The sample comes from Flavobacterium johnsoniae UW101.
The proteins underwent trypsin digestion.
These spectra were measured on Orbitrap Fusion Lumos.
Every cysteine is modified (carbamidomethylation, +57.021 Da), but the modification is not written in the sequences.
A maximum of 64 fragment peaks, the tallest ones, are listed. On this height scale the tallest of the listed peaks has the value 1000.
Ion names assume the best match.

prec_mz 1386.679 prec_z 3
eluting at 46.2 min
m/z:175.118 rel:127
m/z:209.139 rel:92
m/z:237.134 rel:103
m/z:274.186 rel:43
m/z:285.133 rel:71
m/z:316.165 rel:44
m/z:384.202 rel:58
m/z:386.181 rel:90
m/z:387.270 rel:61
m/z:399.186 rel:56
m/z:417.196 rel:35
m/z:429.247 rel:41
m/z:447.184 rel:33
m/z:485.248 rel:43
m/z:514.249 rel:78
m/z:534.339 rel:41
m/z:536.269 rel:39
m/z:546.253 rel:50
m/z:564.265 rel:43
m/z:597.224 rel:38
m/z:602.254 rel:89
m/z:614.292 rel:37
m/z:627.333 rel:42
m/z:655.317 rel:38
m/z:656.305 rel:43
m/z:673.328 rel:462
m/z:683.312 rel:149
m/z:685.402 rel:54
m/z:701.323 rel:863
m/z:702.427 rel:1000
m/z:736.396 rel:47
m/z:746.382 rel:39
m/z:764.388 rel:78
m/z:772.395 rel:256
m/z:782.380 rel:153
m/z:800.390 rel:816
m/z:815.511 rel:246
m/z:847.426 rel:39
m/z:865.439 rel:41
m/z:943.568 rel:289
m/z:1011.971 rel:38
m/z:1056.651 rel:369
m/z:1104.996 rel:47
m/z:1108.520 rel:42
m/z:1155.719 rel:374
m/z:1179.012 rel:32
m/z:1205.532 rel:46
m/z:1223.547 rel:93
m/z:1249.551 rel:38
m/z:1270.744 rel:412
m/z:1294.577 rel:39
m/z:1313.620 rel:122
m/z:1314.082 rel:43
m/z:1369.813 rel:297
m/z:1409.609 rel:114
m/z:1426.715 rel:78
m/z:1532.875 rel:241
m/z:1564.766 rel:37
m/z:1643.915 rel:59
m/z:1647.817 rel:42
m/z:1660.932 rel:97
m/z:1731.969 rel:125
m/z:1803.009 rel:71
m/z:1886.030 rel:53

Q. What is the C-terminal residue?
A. R = arginine.

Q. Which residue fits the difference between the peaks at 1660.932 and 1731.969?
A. It works out to 71.037, which fits alanine (A) (residue mass 71.037).

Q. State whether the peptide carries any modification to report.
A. Yes: oxidation on M21.

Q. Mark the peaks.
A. {"y(6)": 702.427, "b(6)": 701.323, "b(7)": 800.390, "a(6)": 673.328, "y(11)": 1270.744, "y(10)": 1155.719, "y(9)": 1056.651, "y(12)": 1369.813, "y(8)": 943.568, "a(7)": 772.395, "y(7)": 815.511, "y(13)": 1532.875, "b(6)-H2O": 683.312, "y(1)": 175.118, "y(15)": 1731.969, "b(12)": 1313.620, "int(HV)": 237.134, "y(14)": 1660.932, "int(HV-CO)": 209.139, "int(TFH)": 386.181, "int(PTVTD)": 514.249, "b(13)": 1426.715, "y(16)": 1803.009, "int(FH)": 285.133, "y(3)": 387.270, "y(14)-NH3": 1643.915, "int(FHV)": 384.202, "b(4)-H2O": 399.186, "b(5)-H2O": 546.253, "b(20)++": 1104.996, "b(22)-NH3++": 1205.532, "int(PAF)": 316.165, "int(TFHV)": 485.248, "y(2)": 274.186, "b(5)": 564.265, "int(PTVTDI)": 627.333, "int(IPAF)": 429.247, "y(4)": 534.339, "a(5)": 536.269, "b(18)++": 1011.971, "b(23)++": 1249.551, "b(4)": 417.196}

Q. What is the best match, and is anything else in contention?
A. VSETFHVPTVTDIHTNEDADM[Oxidation]AAQYVDVLQIPAFLVR [very strong]

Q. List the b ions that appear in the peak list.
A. b4, b5, b6, b7, b12, b13, b18, b20 and b23.

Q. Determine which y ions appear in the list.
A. y1, y2, y3, y4, y6, y7, y8, y9, y10, y11, y12, y13, y14, y15 and y16.